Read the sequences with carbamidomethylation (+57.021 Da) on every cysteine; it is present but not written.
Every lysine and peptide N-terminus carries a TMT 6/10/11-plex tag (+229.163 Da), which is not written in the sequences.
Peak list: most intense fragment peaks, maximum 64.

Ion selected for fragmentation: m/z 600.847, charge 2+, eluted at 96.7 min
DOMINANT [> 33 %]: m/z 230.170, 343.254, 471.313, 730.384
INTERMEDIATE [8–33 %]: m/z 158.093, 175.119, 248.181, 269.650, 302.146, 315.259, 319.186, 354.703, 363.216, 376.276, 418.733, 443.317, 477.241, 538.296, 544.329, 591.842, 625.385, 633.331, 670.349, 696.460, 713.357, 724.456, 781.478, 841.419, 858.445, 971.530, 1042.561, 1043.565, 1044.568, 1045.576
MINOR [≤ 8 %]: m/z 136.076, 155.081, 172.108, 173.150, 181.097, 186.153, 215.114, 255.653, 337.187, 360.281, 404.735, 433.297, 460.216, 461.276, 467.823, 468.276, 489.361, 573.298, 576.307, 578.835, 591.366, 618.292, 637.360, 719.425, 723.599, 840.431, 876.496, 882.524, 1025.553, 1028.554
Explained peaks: y(1) +R at 175.119 | y(5) at 477.241 | y(6) +V at 576.307 | y(7) +G at 633.331 | y(8) +P at 730.384 | y(9) +Q at 858.445 | b(1) +L at 343.254 | b(2) +Q at 471.313 | b(4) +PG at 625.385 | b(5) +V at 724.456 | b(6) +G at 781.478 | b(7) +T at 882.524 | y(1)-NH3 at 158.093 | y(2)-NH3 at 215.114 | y(3)-NH3 at 302.146 | y(5)-NH3 at 460.216 | y(8)-NH3 at 713.357 | y(9)-H2O at 840.431 | y(9)-NH3 at 841.419 | a(1) at 315.259 | a(2) at 443.317 | a(5) at 696.460 | precursor-H2O(2+) at 591.842 | int. PG at 155.081 | intact tag at 230.170
Proposed sequence: LQPGVGTSGR [99%]
Mods: only the fixed ones | Calculated monoisotopic mass: 1199.6825 Da | Explained intensity: 59% | Organism: Homo sapiens | Neutral mass: 1199.679 Da

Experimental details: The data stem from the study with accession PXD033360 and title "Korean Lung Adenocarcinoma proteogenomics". Organism of origin: Homo sapiens. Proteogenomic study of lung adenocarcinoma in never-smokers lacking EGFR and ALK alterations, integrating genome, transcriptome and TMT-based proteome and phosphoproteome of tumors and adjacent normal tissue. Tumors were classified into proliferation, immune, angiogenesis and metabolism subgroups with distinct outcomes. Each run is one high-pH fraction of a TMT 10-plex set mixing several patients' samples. Experimental condition: material: lung tissue; clinical group: never-smoker lung adenocarcinoma without EGFR or ALK alteration; extract: tryptic peptides, high-pH reversed-phase fraction, global proteome; fraction: 23. Digestion: trypsin. The spectra come from Q Exactive, and fragmentation was by HCD.